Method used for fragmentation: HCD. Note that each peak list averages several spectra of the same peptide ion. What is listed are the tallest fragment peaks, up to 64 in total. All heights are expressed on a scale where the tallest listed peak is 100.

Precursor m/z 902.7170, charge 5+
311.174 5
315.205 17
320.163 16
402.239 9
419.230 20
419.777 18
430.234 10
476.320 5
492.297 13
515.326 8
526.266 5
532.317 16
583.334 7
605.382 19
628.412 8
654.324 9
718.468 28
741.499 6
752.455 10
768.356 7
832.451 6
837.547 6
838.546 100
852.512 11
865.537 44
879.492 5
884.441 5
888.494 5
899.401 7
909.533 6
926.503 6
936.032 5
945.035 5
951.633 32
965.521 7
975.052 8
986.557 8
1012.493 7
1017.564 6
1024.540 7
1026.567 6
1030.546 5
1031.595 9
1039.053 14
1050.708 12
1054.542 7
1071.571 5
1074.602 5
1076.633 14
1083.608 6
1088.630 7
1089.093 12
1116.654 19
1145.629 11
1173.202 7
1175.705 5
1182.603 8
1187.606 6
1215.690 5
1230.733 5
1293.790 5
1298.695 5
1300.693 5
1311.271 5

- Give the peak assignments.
  y4 402.239, y5 +L 515.326, y6 +I 628.412, y7 +L 741.499, y8 +P 838.546, y8++ 419.777, y9 +L 951.633, y9++ 476.320, y10 +V 1050.708, y12 +DQ 1293.790, y16++ 852.512, y17++ +N 909.533, y18++ +M 975.052, y19++ +L 1031.595, y21++ +GI 1116.654, y22++ +L 1173.202, y24++ +YL 1311.271, y35+++ 1215.690, b5 492.297, b6 +I 605.382, b7 +I 718.468, b8 +F 865.537, b11 +PGG 1076.633, b12 +V 1175.705, b18++ 888.494, b19++ +L 945.035, b20++ +Y 1026.567, b18-H2O++ 879.492, b19-H2O++ 936.032, b20-H2O++ 1017.564, a8 837.547, internal-PGGV 311.174, internal-PANKD 526.266, internal-PANKDQ 654.324

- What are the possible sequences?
  1. IAHGIIIFPGGVGTAEELLYLLGILMNPANKDQVLPLILTGPK (prob. 99%)

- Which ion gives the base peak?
  The ion y8 accounts for m/z 838.546: the last 8 residues (PLILTGPK), charge 1+.

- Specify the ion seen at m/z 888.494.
  m/z 888.494 represents b18++, namely the first 18 residues (IAHGIIIFPGGVGTAEEL), charge 2+.